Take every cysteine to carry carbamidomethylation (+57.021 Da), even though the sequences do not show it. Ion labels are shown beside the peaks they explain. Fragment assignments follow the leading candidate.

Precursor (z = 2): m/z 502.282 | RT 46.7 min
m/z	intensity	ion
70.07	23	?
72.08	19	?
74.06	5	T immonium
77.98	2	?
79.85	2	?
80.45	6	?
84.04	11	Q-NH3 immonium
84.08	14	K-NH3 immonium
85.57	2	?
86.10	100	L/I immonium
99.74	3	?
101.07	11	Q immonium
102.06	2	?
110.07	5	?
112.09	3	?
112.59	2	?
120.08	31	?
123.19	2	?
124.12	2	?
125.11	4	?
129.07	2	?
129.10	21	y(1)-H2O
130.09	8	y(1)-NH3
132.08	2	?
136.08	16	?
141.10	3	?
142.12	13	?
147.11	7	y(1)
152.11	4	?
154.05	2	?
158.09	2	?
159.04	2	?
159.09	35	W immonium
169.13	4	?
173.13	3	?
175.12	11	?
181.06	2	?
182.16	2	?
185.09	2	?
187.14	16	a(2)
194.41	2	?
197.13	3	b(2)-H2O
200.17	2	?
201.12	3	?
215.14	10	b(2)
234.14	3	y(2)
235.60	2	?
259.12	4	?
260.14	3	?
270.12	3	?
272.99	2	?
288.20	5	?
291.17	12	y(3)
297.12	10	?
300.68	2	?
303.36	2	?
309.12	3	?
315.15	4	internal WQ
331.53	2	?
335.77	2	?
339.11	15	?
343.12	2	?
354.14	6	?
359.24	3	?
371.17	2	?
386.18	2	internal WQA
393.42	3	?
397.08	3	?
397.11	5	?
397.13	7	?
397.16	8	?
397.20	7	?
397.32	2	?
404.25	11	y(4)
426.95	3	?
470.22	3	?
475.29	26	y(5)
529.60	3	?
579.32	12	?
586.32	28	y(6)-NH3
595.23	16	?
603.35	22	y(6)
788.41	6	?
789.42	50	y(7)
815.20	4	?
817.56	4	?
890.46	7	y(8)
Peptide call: LTWQALGSK 99%
PTMs: none
Molecular formula: C46H74N12O13
Theoretical neutral mass: 1002.5498 Da
Matched intensity: 55%
Bonds covered: 8 of 8
From protein: Mitochondrial carrier protein-related (G4VEN7)
Taxon: Schistosoma mansoni
Order taken from the database: none

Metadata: Source organism: Schistosoma mansoni. Sample conditions: material: esophageal fragment of adult worm; time: adult, 45 days after mouse infection. Peptides were produced with trypsin as the protease. Instrument: Q Exactive HF.